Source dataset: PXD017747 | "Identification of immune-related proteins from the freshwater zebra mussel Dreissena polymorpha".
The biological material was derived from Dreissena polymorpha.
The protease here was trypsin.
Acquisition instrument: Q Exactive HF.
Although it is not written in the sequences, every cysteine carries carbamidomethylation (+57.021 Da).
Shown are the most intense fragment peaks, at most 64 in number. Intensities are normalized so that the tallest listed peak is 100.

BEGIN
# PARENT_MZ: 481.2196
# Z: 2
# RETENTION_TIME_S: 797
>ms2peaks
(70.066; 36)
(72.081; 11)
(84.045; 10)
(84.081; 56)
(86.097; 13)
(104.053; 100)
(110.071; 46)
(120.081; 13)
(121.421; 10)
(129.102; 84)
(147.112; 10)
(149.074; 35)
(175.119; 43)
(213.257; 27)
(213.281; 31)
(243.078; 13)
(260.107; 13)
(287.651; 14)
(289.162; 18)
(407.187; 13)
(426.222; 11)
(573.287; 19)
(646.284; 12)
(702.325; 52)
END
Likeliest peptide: MQEFHNR
Probability: 99%
Modifications: none | Chemical formula: C40H60N14O12S | Calculated monoisotopic mass: 960.4236 Da | Mass error: +1.1 ppm | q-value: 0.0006 | Observed mass: 960.425 Da
Fragment assignments: imm(M) = 104.053, y5+ = 702.325, imm(H) = 110.071, y1+ = 175.119, y4+ = 573.287, y2+ = 289.162, imm(F) = 120.081, b2-NH3+ = 243.078, b2+ = 260.107, y6-NH3++ = 407.187, y3+ = 426.222, imm(E-H2O) = 84.045